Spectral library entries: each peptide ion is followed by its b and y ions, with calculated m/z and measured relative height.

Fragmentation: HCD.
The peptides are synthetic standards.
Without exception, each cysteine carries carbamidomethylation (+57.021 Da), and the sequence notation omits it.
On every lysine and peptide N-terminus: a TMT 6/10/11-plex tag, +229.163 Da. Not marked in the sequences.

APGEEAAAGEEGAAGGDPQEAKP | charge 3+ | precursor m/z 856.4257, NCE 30
301.207 190 b1
449.763 529 y6++
473.328 430 y2
544.366 360 y3
584.324 210 b4
599.817 120 y10++
673.408 170 y4
713.367 210 b5
784.404 370 b6
855.441 869 b7
898.520 999 y6
926.478 959 b8
983.500 320 b9
1013.547 210 y7
1070.568 240 y8
1112.542 270 b10
1127.589 689 y9
1198.627 350 y10
1241.585 110 b11
1369.643 170 b13
1440.680 110 b14
1669.750 160 b17

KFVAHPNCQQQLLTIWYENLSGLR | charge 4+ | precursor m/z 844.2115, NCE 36
175.119 220 y1
288.203 30 y2
345.224 100 y3
432.257 130 y4
452.805 100 b4++
471.601 60 b8+++
514.287 130 b9+++
521.334 380 b5++
545.341 40 y5
556.973 559 b10+++
587.428 40 b1
599.659 999 b11+++
626.882 130 b7++
637.354 240 b12+++
659.383 260 y6
706.897 70 b8++
708.731 40 b14+++
770.927 230 b9++
788.426 380 y7
789.438 130 y13++
808.452 80 b16+++
834.956 480 b10++
898.985 519 b11++
904.602 130 b4
951.489 639 y8
955.527 330 b12++
1012.069 110 b13++
1041.661 250 b5
1062.593 80 b14++
1119.135 40 b15++
1137.569 929 y9
1250.653 260 y10
1351.700 340 y11
1464.785 120 y12

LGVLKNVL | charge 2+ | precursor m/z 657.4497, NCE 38
132.102 210 y1
231.170 100 y2
343.254 619 b1
400.276 300 b2
485.347 400 b5++
486.326 130 y7++
499.344 370 b3
542.368 999 b6++
591.902 889 b7++
612.428 260 b4
702.471 260 y4
815.555 350 y5
914.624 60 y6
971.645 519 y7

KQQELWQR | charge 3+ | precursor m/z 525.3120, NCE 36
175.119 759 y1
294.218 160 b1++
303.178 50 y2
358.247 110 b2++
422.276 190 b3++
486.798 899 b4++
489.257 110 y3
543.340 999 b5++
587.428 40 b1
602.341 230 y4
636.379 360 b6++
700.409 400 b7++
731.383 120 y5
859.442 110 y6
972.588 40 b4
987.501 170 y7
1085.672 60 b5